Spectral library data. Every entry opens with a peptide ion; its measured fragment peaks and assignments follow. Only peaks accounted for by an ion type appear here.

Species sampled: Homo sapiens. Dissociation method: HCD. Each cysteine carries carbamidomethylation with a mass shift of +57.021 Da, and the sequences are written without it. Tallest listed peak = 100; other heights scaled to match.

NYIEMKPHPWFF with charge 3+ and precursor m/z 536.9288
120.081=100.0 = immonium F
136.076=18.6 = immonium Y
166.087=73.6 = y1
235.119=3.5 = int PH
243.134=6.5 = int IE
250.119=61.0 = a2
256.146=3.6 = int PW-CO
278.114=24.3 = b2
284.140=15.6 = int PW
313.155=13.7 = y2
391.203=20.3 = b3
431.209=10.0 = int PWF
518.251=8.4 = int PHPW
520.244=6.9 = b4
596.286=10.8 = y4
600.788=8.5 = y9-H2O++
609.794=8.2 = y9++
648.816=18.1 = b10++
657.821=3.4 = y10-NH3++
665.324=11.7 = int PHPWF
666.336=37.4 = y10++
713.836=9.7 = b11-NH3++
722.351=33.9 = b11++
747.869=3.5 = y11++
830.402=8.0 = y6
1013.483=11.6 = b8
Conf.: 99%

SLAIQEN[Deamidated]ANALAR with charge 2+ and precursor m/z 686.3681
101.072=10.2 = immonium Q
157.134=30.9 = int LA-CO
158.093=4.1 = y1-NH3
173.129=71.6 = a2
175.120=27.6 = y1
185.129=18.5 = int LA
201.124=94.2 = b2
230.113=4.4 = int QE-CO
242.151=16.7 = int IQ
246.157=14.5 = y2
254.150=5.3 = b3-H2O
258.109=4.9 = int QE
272.161=100.0 = b3
313.188=4.8 = int AIQ
357.182=3.8 = y7-NH3++
357.250=10.1 = a4
359.240=6.8 = y3
385.247=6.9 = b4
430.279=7.1 = y4
485.243=17.8 = y9-H2O++
544.321=8.7 = y5
615.359=27.7 = y6
730.387=29.0 = y7
841.418=4.1 = y8-H2O
859.429=42.6 = y8
969.477=7.6 = y9-H2O
970.468=20.5 = y9-NH3
987.488=48.2 = y9
1100.571=12.3 = y10
1171.616=7.1 = y11
1172.615=8.8 = y11 13C
Conf.: 99%

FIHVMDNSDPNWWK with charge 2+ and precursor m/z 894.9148
110.072=11.7 = immonium H
147.113=16.1 = y1
159.092=11.8 = immonium W
209.141=4.6 = int HV-CO
237.135=12.6 = int HV
333.193=26.3 = y2
398.220=84.1 = b3
469.294=8.4 = a4
497.290=48.6 = b4
519.272=7.7 = y3
628.330=16.5 = b5
730.369=99.2 = y5
743.353=15.5 = b6
764.839=94.4 = y12++
765.339=100.0 = y12++ 13C
886.409=27.0 = precursor-NH3++
932.425=4.4 = y7
944.436=6.8 = b8
1046.464=13.9 = y8
1059.460=56.7 = b9
1161.498=23.6 = y9
1270.545=8.6 = b11
1292.540=55.4 = y10
1391.612=38.4 = y11
1456.631=13.5 = b12
Conf.: 99%

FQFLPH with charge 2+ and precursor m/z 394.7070
110.071=7.1 = immonium H
120.081=100.0 = immonium F
156.076=25.9 = y1
233.164=2.5 = int FL-CO
235.118=35.0 = y2-H2O
248.139=1.9 = a2
253.129=85.4 = y2
259.107=8.4 = b2-NH3
261.159=2.4 = int FL
276.134=16.6 = b2
366.212=5.0 = y3
423.202=2.8 = b3
513.282=9.6 = y4
624.313=16.4 = y5-NH3
641.340=2.5 = y5
Conf.: 99%

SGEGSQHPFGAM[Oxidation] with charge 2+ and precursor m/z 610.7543
145.061=36.7 = b2
166.054=100.0 = y1
173.093=4.7 = y2-CH4SO
187.071=16.1 = int GE
237.090=16.1 = y2
256.093=6.7 = b3-H2O
274.104=45.0 = b3
294.113=31.5 = y3
331.125=7.5 = b4
418.159=4.1 = b5
441.178=5.6 = y4
529.726=7.7 = y10-H2O++
538.234=46.9 = y5
538.727=15.2 = y10++
567.238=9.0 = y11++
578.752=16.0 = precursor-CH4SO++
601.751=64.9 = precursor-H2O++
675.293=14.7 = y6
683.277=36.2 = b7
786.334=6.6 = y7-NH3
803.352=8.4 = y7
890.383=28.5 = y8
927.402=30.5 = b9
929.390=8.0 = y9-H2O
947.406=88.8 = y9
984.415=16.6 = b10
1055.457=76.4 = b11
1076.448=6.3 = y10
Conf.: 99%